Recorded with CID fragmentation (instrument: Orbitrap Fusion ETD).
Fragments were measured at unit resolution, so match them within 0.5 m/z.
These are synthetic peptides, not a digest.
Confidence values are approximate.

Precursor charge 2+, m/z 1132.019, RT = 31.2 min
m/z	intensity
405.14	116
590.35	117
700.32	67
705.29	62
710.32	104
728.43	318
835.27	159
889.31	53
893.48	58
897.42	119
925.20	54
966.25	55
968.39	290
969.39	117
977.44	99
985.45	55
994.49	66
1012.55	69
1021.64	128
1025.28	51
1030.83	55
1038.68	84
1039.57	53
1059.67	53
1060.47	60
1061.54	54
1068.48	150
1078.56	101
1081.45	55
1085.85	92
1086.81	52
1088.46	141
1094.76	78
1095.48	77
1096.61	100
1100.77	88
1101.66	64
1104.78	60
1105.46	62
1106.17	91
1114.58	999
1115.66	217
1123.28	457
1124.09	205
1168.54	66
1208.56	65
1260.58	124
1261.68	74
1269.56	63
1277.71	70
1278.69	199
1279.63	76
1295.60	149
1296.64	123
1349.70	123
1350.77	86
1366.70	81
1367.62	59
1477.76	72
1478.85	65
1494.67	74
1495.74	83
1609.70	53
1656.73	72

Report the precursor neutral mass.
From (m/z − 1.00728) × 2 we get 2262.023 Da.

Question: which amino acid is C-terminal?
It is glycine (G).

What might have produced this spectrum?
1. QNTLGHNTQTSIAQDFSSEQG - 99%

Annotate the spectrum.
897.42  y8
968.39  y9
969.39  y9 13C
977.44  b9-NH3
994.49  b9
1068.48  y20++
1078.56  b10-NH3
1081.45  y10
1095.48  b10
1123.28  p-H2O++
1168.54  y11
1269.56  y12
1277.71  b12-H2O
1278.69  b12-NH3
1279.63  b12-NH3 13C
1295.60  b12
1296.64  b12 13C
1349.70  b13-NH3
1350.77  b13-NH3 13C
1366.70  b13
1367.62  b13 13C
1477.76  b14-NH3
1478.85  b14-NH3 13C
1494.67  b14
1495.74  b14 13C
1609.70  b15